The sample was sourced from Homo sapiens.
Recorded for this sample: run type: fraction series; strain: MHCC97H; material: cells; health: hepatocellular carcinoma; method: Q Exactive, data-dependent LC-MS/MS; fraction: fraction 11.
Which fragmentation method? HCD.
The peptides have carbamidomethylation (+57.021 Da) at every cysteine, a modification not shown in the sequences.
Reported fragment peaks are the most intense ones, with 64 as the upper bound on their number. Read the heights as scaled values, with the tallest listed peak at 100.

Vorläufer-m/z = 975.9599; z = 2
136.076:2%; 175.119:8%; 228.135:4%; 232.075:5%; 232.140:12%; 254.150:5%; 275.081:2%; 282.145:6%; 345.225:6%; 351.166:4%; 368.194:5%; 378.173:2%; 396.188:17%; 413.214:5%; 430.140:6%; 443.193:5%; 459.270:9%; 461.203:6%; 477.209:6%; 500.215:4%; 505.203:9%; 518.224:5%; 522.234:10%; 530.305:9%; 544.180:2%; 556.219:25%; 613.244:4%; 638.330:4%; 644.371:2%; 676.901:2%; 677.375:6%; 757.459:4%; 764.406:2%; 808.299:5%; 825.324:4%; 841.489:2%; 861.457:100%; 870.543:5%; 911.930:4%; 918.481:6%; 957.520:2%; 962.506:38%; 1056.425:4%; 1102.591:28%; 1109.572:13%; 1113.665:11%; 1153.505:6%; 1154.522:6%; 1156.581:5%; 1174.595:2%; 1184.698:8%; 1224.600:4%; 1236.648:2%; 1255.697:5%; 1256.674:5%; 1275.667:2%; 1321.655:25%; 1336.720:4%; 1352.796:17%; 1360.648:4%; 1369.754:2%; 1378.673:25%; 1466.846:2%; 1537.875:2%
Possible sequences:
- QGINCGPDFTPSFANLGR, near certain, 99%
Calculated mass: 1949.9054 Da
Matched intensity: 62%
Source protein: Eukaryotic translation initiation factor 4 gamma 1 (EIF4G1, Q04637)
Position in protein: 658-675
Order not shown by the fragments: G2-N4
Ion assignments: {"175.119": "y1", "228.135": "internal-IN", "232.140": "y2", "275.081": "internal-NC", "282.145": "b3-NH3", "345.225": "y3", "396.188": "b4-NH3", "413.214": "b4", "430.140": "internal-CGPD", "459.270": "y4", "461.203": "internal-PDFT", "530.305": "y5", "556.219": "b5-NH3", "613.244": "b6-NH3", "677.375": "y6", "764.406": "y7", "825.324": "b8-NH3", "861.457": "y8", "911.930": "y17(2+)", "962.506": "y9", "1109.572": "y10", "1224.600": "y11", "1321.655": "y12", "1378.673": "y13"}